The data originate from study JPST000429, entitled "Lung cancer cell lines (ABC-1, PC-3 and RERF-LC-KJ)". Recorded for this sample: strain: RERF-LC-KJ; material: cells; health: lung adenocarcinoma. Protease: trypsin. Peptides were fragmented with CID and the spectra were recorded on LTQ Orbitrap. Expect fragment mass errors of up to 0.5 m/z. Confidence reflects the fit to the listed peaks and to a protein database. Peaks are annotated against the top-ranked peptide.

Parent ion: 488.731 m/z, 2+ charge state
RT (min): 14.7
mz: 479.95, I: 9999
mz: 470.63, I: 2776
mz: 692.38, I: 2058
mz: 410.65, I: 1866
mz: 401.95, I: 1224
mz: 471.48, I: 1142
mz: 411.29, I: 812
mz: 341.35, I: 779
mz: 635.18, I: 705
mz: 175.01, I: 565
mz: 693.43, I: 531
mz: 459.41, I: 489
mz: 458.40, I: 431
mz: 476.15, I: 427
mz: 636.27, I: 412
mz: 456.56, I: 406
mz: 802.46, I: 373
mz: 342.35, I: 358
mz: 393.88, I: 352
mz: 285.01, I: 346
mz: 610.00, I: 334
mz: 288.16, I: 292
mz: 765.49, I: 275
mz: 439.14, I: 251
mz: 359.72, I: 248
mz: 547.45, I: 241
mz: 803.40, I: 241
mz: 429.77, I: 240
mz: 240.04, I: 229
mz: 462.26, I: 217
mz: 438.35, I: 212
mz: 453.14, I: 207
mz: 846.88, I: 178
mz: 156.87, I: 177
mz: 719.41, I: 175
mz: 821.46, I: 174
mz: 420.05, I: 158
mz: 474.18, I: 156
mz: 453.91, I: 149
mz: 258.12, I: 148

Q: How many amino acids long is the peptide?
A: Peptide length = 9 residues.

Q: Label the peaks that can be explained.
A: 175.01 (y(1)); 285.01 (b(3)); 410.65 (y(7)^2); 439.14 (b(5)); 479.95 (precursor-H2O^2); 635.18 (y(5)); 692.38 (y(6)); 693.43 (y(6) isotope)

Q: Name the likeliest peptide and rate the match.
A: GVQGPSM[+15.9949]ER
How sure: firm

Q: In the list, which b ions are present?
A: b3 and b5.

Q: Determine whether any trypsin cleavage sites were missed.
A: None.

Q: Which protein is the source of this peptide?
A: Isoform 2 of Kunitz-type protease inhibitor 1 (SPINT1, O43278-2), residues 302 to 310.